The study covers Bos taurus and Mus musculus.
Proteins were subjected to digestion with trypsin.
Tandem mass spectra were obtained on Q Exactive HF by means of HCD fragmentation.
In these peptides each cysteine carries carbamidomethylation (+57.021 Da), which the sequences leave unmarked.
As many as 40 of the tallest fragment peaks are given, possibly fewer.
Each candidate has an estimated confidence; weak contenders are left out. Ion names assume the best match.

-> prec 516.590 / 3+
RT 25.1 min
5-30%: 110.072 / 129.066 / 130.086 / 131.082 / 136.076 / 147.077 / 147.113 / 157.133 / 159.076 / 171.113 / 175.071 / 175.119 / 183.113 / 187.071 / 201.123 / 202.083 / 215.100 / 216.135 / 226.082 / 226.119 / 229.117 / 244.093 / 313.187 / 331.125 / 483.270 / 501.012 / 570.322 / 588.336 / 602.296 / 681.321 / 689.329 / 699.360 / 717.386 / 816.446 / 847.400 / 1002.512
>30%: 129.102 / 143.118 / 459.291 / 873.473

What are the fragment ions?
y1 147.11
y4 459.29
y5 588.34
y7 816.45
y8 873.47
y9 1002.51
y11++ 602.30
y13++ 689.33
b2 171.11
y1-H2O 129.10
y1-NH3 130.09
y5-H2O 570.32
a2 143.12
int SS-CO 147.08
int EG-CO 159.08
int SS 175.07
int IS-H2O 183.11
int EG 187.07
int IS 201.12
int SN 202.08
int SK 216.14
int NE-H2O 226.08
int VE 229.12
int NE 244.09
int PSK 313.19
int SNE 331.13

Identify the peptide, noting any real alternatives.
GISSSNEGVEEPSKK (99%)